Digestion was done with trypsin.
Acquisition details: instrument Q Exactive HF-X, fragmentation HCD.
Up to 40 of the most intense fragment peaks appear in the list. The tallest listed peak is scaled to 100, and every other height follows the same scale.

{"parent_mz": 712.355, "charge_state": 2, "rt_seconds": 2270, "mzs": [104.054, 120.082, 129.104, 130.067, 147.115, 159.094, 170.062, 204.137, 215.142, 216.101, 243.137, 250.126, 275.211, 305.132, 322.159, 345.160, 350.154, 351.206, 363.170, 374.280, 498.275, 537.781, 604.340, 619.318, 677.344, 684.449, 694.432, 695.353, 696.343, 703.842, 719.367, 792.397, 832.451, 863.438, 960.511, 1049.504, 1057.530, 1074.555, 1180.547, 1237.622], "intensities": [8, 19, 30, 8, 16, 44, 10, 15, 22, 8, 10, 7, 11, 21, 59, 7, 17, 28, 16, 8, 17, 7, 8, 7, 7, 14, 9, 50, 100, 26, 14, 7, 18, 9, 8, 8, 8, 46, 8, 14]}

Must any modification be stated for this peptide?
Modifications to report: none.

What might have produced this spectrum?
1) WYNQLDDDVKK | high

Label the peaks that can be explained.
129.104 [y1-18]; 147.115 [y1]; 159.094 [imm. W]; 275.211 [y2]; 322.159 [a2]; 350.154 [b2]; 374.280 [y3]; 537.781 [y9^2]; 604.340 [y5]; 619.318 [y10^2]; 703.842 [parent-17^2]; 719.367 [y6]; 832.451 [y7]; 960.511 [y8]; 1057.530 [y9-17]; 1074.555 [y9]; 1237.622 [y10]

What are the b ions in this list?
b2.

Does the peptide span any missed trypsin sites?
The chain stayed uncut after K10, which makes 1.

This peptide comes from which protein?
ABC transporter ATP-binding protein (KII88_09640, A0AB35G289, Leuconostoc gelidum), residues 282 to 292; number of other genes with the same peptide: 2.

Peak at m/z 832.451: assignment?
The peak at m/z 832.451 belongs to y7, i.e. the last 7 residues (LDDDVKK), charge 1+.